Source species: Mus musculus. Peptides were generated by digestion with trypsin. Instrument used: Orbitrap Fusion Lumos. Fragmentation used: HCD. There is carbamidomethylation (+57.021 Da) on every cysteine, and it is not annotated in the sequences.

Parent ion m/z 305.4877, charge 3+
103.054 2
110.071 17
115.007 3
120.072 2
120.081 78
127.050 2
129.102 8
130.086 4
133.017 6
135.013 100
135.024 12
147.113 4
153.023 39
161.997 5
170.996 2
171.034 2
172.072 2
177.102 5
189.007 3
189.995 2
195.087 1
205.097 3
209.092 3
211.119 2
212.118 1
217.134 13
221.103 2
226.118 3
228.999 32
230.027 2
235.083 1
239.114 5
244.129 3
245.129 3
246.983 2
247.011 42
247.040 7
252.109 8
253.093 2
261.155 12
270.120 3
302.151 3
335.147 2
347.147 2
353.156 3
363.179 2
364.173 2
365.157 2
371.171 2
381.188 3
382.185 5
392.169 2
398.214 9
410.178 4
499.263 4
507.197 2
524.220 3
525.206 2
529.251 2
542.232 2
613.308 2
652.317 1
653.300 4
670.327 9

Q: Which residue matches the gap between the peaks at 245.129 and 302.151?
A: Observed 57.022, residue mass 57.021, matched to glycine (G).

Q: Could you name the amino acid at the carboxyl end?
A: That is lysine (K).

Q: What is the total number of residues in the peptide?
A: Peptide length = 8 residues.

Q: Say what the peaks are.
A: 147.113 -> y1 +K; 261.155 -> y2 +N; 398.214 -> y3 +H; 499.263 -> y4 +T; 613.308 -> y5 +N; 670.327 -> y6 +G; 245.129 -> b2 +PF; 302.151 -> b3 +G; 129.102 -> y1-H2O; 130.086 -> y1-NH3; 244.129 -> y2-NH3; 381.188 -> y3-NH3; 652.317 -> y6-H2O; 653.300 -> y6-NH3; 217.134 -> a2; 335.147 -> internal NTH-H2O; 353.156 -> internal NTH; 410.178 -> internal GNTH; 110.071 -> immonium H; 120.081 -> immonium F

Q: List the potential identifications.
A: PFGNTHNK
Chance of being right: 99%
Also possible: n/a

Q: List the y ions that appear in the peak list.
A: y1, y2, y3, y4, y5 and y6.